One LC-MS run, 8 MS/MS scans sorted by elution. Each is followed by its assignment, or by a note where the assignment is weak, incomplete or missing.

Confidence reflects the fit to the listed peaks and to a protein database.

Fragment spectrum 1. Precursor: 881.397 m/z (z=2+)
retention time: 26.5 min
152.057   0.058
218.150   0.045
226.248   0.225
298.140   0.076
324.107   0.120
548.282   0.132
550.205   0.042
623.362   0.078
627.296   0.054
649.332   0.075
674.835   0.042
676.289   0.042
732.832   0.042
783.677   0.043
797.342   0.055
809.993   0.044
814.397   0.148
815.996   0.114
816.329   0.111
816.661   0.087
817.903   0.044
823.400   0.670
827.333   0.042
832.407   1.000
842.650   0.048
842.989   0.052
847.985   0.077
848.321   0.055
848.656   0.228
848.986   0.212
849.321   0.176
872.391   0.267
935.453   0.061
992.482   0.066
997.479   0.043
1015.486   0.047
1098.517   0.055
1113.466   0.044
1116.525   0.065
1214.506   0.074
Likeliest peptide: APELHTGGTAGPSSNS(ph)AK
Probability correct: 40%
Other possibilities: APELHTGGTAGPS(ph)SNSAK (prob. 25%); APELHTGGTAGPSS(ph)NSAK (prob. 25%)
Measured neutral mass: 1760.779 Da
Interpreted peaks for the leading candidate:
218.150,y2
827.333,y8
1113.466,y12
1214.506,y13
676.289,y14++
732.832,y15++
797.342,y16++
298.140,b3
548.282,b5
649.332,b6
935.453,b10
992.482,b11
1015.486,y12-H3PO4
1116.525,y13-H3PO4
627.296,y14-H3PO4++
832.407,prec-H3PO4++
872.391,prec-H2O++

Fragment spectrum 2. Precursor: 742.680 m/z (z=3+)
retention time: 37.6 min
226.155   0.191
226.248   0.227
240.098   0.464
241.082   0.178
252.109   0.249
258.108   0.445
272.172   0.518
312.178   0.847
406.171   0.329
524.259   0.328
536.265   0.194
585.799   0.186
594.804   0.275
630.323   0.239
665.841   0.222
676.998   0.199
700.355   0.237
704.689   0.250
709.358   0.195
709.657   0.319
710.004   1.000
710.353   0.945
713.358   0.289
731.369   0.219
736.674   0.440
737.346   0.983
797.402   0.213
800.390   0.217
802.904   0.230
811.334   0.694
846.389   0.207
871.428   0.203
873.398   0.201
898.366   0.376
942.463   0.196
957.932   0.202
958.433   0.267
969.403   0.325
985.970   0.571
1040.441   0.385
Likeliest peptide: VPNSHPRPPVYGYGT(ph)PDHR
Probability correct: 55%
Measured neutral mass: 2225.018 Da
Interpreted peaks:
312.178,y2
524.259,y4
846.389,y14++
958.433,y16++
709.657,y18+++
957.932,b17++
797.402,y14-H3PO4++
802.904,b15-H3PO4++
736.674,prec-H2O+++

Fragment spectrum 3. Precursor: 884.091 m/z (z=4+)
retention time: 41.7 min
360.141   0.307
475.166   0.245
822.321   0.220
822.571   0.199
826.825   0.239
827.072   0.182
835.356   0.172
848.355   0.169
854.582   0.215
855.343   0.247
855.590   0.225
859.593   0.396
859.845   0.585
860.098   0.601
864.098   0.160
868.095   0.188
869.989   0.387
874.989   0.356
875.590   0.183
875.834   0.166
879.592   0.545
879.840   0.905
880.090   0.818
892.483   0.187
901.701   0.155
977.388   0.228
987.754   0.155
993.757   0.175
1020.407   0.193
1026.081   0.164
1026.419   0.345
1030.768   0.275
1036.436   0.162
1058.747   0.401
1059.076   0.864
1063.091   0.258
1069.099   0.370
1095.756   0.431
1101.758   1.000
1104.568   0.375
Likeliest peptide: TEEDENDDEDHEHKDDKT(ph)S(ph)PDSIVM(ox)VEAK
Probability correct: 90%
Modifications: phosphorylation on T18, phosphorylation on S19 and oxidation on M25; Measured neutral mass: 3532.335 Da; Order not shown by the fragments: T1-E2, N6-D15, D16-S19, P20-D21, S22-K29
Interpreted peaks:
892.483,y8
1104.568,y10
848.355,y14++
977.388,y24+++
1020.407,y25+++
1058.747,y26+++
1101.758,y27+++
360.141,b3
475.166,b4
859.593,prec-H3PO4++++
868.095,prec-CH4SO++++
879.592,prec-H2O++++
879.840,prec-NH3++++
859.845,prec-H3PO4++++ isotope
860.098,prec-H3PO4++++ 2nd isotope
880.090,prec-NH3++++ isotope
1059.076,y26+++ isotope

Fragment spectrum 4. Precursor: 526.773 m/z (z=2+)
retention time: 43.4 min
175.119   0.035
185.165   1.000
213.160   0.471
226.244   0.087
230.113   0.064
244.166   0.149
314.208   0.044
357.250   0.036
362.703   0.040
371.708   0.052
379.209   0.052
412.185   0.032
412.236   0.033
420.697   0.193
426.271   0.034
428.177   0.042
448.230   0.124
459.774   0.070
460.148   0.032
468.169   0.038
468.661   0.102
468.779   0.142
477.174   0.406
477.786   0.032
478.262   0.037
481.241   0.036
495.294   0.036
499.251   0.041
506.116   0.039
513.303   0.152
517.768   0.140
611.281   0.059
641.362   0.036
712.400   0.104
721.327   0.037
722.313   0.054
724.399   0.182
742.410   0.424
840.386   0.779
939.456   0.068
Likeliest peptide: LVTQSS(ph)LPK
Probability correct: 65%
Other possibilities: LVTQS(ph)SLPK (prob. 30%)
Measured neutral mass: 1051.531 Da
Interpreted peaks for the leading candidate:
244.166,y2
357.250,y3
611.281,y5
840.386,y7
420.697,y7++
939.456,y8
213.160,b2
314.208,b3
426.271,y4-H3PO4
513.303,y5-H3PO4
641.362,y6-H3PO4
721.327,y6-H2O
722.313,y6-NH3
742.410,y7-H3PO4
371.708,y7-H3PO4++
412.185,y7-NH3++
185.165,a2
477.786,prec-H3PO4++
517.768,prec-H2O++
230.113,TQ internal

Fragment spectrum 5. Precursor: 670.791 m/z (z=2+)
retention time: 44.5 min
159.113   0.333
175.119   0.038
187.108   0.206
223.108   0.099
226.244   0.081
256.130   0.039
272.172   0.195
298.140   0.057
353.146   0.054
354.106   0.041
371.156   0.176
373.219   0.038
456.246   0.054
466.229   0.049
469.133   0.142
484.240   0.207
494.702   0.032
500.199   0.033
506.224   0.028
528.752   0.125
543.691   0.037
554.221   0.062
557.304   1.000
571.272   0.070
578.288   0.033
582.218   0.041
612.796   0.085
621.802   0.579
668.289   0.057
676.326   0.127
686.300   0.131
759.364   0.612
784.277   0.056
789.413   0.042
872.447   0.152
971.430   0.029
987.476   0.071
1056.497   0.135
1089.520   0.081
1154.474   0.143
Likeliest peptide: SVS(ph)DLSDPSTPR
Probability correct: 99%
Modifications: phosphorylation on S3; Measured neutral mass: 1339.567 Da; Order not shown by the fragments: S1-V2, S6-D7, P8-S9
Interpreted peaks:
175.119,y1
272.172,y2
373.219,y3
557.304,y5
759.364,y7
872.447,y8
987.476,y9
1154.474,y10
187.108,b2
354.106,b3
469.133,b4
582.218,b5
784.277,b7
1056.497,y10-H3PO4
528.752,y10-H3PO4++
578.288,y11-H3PO4++
256.130,b3-H3PO4
371.156,b4-H3PO4
484.240,b5-H3PO4
571.272,b6-H3PO4
686.300,b7-H3PO4
971.430,b10-H3PO4
159.113,a2
554.221,a5
621.802,prec-H3PO4++

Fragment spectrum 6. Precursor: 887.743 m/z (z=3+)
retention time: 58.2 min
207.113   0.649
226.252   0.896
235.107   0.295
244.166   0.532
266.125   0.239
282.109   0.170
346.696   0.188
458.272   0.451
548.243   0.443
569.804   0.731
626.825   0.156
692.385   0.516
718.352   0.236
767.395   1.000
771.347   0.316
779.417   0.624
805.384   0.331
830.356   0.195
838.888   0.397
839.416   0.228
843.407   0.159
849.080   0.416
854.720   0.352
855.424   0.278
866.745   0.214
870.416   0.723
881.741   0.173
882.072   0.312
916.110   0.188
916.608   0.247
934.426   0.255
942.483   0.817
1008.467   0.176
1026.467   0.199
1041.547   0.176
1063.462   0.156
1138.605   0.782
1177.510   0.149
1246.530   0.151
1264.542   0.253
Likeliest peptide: GAHSASM(ox)IVSS(ph)PSTNPVYSPHPSVR
Probability correct: 60%
Other possibilities: GAHSASM(ox)IVS(ph)SPSTNPVYSPHPSVR (prob. 15%); GAHSASM(ox)IVSSPS(ph)TNPVYSPHPSVR (prob. 10%)
Measured neutral mass: 2660.207 Da
Interpreted peaks for the leading candidate:
458.272,y4
692.385,y6
346.696,y6++
779.417,y7
942.483,y8
1041.547,y9
1138.605,y10
569.804,y10++
626.825,y11++
266.125,b3
771.347,b8
870.416,b9
1026.467,b11-H3PO4
881.741,prec-H2O+++
882.072,prec-NH3+++

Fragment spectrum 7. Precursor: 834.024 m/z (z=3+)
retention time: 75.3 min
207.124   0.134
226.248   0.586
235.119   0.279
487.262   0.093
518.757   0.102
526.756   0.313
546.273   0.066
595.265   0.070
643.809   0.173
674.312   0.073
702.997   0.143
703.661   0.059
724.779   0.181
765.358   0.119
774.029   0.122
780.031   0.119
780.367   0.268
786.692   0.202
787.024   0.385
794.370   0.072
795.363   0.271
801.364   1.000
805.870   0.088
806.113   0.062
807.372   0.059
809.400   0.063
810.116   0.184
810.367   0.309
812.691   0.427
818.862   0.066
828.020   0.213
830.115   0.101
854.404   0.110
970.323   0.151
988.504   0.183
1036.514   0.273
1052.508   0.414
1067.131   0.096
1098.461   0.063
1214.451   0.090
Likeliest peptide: (pyro)-QTTS(ph)MDKDMIPHPTSGSTLSM(ox)R
Probability correct: 35%
Other possibilities: (pyro)-QT(ph)TSMDKDMIPHPTSGSTLSM(ox)R (prob. 10%); (pyro)-QTT(ph)SMDKDMIPHPTSGSTLSM(ox)R (prob. 10%)
Measured neutral mass: 2499.050 Da
Interpreted peaks for the leading candidate:
854.404,y8
1052.508,y10
526.756,y10++
643.809,y12++
970.323,b8
1214.451,b10
724.779,b12++
988.504,y10-CH4SO
801.364,prec-H3PO4+++
812.691,prec-CH4SO+++
828.020,prec-H2O+++

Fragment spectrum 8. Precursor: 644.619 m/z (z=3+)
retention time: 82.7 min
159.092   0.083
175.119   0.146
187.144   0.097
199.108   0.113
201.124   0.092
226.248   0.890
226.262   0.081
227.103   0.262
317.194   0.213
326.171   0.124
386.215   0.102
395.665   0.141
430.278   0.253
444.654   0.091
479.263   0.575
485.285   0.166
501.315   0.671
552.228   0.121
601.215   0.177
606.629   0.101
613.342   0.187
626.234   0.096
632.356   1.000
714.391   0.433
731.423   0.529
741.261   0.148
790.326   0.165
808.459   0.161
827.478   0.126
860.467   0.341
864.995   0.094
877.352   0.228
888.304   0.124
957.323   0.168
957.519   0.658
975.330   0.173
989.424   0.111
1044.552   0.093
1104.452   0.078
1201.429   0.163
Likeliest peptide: KS(ph)GSWDM(ox)SPEVMALAAR
Probability correct: 50%
Other possibilities: KSGS(ph)WDM(ox)SPEVMALAAR (prob. 45%)
Measured neutral mass: 1930.835 Da
Interpreted peaks for the leading candidate:
175.119,y1
317.194,y3
430.278,y4
501.315,y5
632.356,y6
731.423,y7
860.467,y8
957.519,y9
479.263,y9++
1044.552,y10
626.234,b5
741.261,b6
888.304,b7
444.654,b7++
975.330,b8
1201.429,b10
601.215,b10++
714.391,y7-NH3
790.326,b7-H3PO4
395.665,b7-H3PO4++
877.352,b8-H3PO4
957.323,b8-H2O
552.228,b10-H3PO4++
199.108,PE-CO internal
227.103,PE internal
326.171,PEV internal
159.092,imm W

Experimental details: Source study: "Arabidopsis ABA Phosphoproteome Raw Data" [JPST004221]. Sample: Arabidopsis thaliana. Phosphopeptides enriched by HAMMOC (hydroxy acid-modified metal oxide chromatography); label-free quantification by data-dependent acquisition on a Q Exactive. Experimental condition: strain: Col-0; genotype: wild type; material: shoot; treatment: abscisic acid (ABA); dose: 50 µM; time: 90 min; extract: phosphopeptide enrichment (HAMMOC). Proteins were proteolysed with trypsin. Instrument and fragmentation method: Q Exactive, HCD.